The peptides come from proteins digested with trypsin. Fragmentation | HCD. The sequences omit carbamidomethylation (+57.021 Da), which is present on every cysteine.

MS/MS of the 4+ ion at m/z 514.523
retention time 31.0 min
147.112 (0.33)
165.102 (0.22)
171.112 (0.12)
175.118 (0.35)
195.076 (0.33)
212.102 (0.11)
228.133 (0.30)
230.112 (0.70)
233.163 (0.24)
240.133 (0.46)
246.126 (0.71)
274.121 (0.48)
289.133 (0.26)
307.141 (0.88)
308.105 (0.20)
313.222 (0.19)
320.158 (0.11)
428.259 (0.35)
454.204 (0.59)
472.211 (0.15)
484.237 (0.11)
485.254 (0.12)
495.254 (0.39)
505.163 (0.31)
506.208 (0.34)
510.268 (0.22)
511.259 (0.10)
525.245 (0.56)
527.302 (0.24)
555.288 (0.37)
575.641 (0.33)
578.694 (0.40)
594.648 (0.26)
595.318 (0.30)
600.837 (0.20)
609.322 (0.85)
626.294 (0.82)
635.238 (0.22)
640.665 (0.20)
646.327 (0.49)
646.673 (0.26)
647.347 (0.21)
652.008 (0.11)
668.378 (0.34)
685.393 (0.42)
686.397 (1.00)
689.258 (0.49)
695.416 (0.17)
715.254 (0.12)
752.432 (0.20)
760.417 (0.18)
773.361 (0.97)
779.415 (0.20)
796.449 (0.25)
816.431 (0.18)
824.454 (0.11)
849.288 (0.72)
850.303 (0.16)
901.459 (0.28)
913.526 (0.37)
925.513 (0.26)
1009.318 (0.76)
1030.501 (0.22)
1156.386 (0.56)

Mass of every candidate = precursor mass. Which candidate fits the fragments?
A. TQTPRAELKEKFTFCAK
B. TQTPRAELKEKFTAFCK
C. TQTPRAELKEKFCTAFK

It is B, TQTPRAELKEKFTAFCK.

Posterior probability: 0.99
Assignments:
  147.112 y1
  212.102 b2-H2O
  230.112 b2
  289.133 y2-H2O
  307.141 y2
  320.158 int(FTA)
  454.204 y3
  510.268 precursor-NH3⁴⁺
  525.245 y4
  575.641 y14³⁺
  609.322 y15³⁺
  626.294 y5
  652.008 y16³⁺
  695.416 int(PRAELK)
  773.361 y6
  901.459 y7
  1030.501 y8